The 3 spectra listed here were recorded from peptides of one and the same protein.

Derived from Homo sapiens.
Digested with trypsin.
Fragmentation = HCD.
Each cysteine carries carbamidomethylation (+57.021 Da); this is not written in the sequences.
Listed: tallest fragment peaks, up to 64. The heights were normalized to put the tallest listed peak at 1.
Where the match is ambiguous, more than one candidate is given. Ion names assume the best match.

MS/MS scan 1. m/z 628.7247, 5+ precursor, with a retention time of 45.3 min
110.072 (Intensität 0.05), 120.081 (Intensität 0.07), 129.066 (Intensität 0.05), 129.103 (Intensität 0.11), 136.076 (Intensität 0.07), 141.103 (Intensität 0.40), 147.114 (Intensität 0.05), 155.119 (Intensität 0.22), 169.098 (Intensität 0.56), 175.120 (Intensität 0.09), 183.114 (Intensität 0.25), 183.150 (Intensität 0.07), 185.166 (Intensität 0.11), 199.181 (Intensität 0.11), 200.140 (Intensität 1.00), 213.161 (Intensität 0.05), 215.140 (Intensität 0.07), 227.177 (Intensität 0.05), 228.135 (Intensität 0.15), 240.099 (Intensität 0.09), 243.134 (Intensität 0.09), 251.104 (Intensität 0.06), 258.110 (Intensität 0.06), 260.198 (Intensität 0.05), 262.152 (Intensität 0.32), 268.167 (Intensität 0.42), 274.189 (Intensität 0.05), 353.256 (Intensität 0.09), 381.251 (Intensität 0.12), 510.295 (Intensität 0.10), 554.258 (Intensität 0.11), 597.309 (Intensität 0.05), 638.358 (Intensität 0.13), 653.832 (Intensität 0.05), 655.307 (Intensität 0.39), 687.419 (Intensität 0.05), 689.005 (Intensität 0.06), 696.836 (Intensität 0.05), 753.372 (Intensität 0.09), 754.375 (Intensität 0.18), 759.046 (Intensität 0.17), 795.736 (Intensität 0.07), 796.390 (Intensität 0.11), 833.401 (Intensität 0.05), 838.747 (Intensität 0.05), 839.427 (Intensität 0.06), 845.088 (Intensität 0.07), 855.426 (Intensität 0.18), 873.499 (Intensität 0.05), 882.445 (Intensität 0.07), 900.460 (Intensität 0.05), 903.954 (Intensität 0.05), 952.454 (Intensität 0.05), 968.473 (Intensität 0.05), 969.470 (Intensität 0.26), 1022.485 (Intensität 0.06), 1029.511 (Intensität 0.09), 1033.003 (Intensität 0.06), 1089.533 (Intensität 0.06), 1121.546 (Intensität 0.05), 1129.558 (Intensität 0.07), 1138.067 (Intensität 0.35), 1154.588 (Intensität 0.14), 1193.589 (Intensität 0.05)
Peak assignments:
m/z 175.12: y1
m/z 262.15: y2
m/z 554.26: y4
m/z 655.31: y5
m/z 754.38: y6
m/z 855.43: y7
m/z 969.47: y8
m/z 1154.59: y10
m/z 839.43: y14²⁺
m/z 903.95: y15²⁺
m/z 968.47: y16²⁺
m/z 1033.00: y17²⁺
m/z 689.01: y17³⁺
m/z 1089.53: y18²⁺
m/z 1138.07: y19²⁺
m/z 759.05: y19³⁺
m/z 882.45: y22³⁺
m/z 228.14: b2
m/z 1129.56: y19-NH3²⁺
m/z 200.14: a2
m/z 141.10: internal PA-CO
m/z 169.10: internal PA
m/z 185.17: internal VI-CO
m/z 213.16: internal VI
m/z 215.14: internal IE-CO
m/z 240.10: internal EQ-H2O
m/z 243.13: internal IE
m/z 258.11: internal EQ
m/z 268.17: internal PAV
m/z 381.25: internal IPAV
m/z 510.30: internal PAVIE
m/z 638.36: internal PAVIEQ
m/z 110.07: immonium H
m/z 136.08: immonium Y
Assignment: NIPAVIEQPLEEERMHVGKNTVTYESR
Est. probability: 99%

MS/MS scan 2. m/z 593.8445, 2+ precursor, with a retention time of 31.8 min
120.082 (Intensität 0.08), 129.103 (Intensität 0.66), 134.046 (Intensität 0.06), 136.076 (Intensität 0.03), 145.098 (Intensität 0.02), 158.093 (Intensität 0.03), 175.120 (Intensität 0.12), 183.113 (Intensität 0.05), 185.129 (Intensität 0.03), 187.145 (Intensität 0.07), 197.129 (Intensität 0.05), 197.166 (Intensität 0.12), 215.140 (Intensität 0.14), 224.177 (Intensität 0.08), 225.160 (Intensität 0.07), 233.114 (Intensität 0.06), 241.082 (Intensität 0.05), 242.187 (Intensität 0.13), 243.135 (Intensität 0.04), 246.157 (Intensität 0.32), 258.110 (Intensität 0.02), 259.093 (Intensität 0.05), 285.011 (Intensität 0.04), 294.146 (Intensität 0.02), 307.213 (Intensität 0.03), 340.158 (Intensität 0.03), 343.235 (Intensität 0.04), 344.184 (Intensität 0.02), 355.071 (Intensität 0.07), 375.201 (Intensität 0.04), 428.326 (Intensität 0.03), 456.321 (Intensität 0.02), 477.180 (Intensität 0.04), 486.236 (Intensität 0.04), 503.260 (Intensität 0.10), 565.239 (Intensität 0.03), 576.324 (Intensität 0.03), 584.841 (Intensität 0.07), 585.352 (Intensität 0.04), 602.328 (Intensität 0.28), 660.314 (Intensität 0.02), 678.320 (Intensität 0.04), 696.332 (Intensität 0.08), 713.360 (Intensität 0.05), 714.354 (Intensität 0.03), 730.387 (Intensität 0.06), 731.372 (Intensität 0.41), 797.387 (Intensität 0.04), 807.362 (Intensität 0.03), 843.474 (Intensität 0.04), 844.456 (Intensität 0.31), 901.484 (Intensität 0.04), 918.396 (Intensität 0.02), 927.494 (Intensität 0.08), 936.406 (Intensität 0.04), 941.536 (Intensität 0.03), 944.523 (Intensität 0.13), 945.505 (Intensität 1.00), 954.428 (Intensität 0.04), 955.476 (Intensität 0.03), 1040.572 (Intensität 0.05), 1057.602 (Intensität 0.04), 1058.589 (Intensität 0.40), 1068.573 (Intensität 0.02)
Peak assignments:
m/z 175.12: y1
m/z 246.16: y2
m/z 375.20: y3
m/z 503.26: y4
m/z 602.33: y5
m/z 731.37: y6
m/z 844.46: y7
m/z 945.51: y8
m/z 1058.59: y9
m/z 242.19: b2
m/z 343.24: b3
m/z 456.32: b4
m/z 941.54: b8
m/z 158.09: y1-NH3
m/z 486.24: y4-NH3
m/z 713.36: y6-H2O
m/z 927.49: y8-H2O
m/z 1040.57: y9-H2O
m/z 224.18: b2-H2O
m/z 225.16: b2-NH3
m/z 428.33: a4
m/z 584.84: precursor-H2O²⁺
m/z 187.15: internal LT-CO
m/z 197.13: internal LT-H2O
m/z 215.14: internal LT
m/z 243.14: internal IQ[Deamidated]
m/z 258.11: internal QE
m/z 344.18: internal TIQ[Deamidated]
Assignment: KLTIQ[Deamidated]VQEAR
Est. probability: 99%

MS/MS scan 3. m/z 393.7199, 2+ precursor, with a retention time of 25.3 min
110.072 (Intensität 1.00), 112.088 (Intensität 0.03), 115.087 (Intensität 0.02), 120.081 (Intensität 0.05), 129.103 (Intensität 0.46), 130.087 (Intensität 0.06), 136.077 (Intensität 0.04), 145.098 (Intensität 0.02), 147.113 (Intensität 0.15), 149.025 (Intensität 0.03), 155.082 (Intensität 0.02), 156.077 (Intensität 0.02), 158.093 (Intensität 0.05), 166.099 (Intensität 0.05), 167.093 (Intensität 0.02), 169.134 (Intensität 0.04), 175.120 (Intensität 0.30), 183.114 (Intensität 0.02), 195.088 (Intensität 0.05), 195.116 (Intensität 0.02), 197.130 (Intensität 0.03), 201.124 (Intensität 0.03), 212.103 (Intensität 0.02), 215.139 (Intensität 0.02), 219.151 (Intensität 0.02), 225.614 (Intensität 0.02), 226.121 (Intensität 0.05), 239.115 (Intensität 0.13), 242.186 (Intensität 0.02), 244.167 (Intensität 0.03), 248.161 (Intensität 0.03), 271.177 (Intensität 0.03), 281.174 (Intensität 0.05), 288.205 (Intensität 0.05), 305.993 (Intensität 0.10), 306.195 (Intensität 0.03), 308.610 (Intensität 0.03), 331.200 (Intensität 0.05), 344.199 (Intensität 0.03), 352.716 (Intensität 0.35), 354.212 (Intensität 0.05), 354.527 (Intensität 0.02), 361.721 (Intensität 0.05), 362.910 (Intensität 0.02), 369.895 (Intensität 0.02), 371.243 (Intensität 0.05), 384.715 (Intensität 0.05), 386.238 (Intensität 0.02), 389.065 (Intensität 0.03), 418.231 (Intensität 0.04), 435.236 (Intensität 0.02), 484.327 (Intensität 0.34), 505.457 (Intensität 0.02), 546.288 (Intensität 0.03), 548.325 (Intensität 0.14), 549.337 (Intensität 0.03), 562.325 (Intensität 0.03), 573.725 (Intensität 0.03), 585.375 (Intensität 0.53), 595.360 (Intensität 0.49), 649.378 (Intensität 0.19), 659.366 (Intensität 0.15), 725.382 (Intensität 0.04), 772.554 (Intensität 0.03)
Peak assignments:
m/z 175.12: y1
m/z 288.21: y2
m/z 435.24: y3
m/z 548.33: y4
m/z 649.38: y5
m/z 239.12: b2
m/z 158.09: y1-NH3
m/z 271.18: y2-NH3
m/z 371.24: y3-CH4SO
m/z 484.33: y4-CH4SO
m/z 585.38: y5-CH4SO
m/z 361.72: precursor-CH4SO²⁺
m/z 384.72: precursor-H2O²⁺
m/z 110.07: immonium H
m/z 112.09: immonium R-NH3
Assignment: HTIM[Oxidation]LR
Est. probability: 99%

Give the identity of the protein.
Intraflagellar transport protein 70B (IFT70B, Q8N4P2).

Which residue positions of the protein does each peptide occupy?
KLTIQVQEAR (392-401), HTIMLR (600-605), NIPAVIEQPLEEERMHVGKNTVTYESR (625-651).

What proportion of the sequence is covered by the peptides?
Of the 665 residues in the protein, the peptides cover 43, or 6%.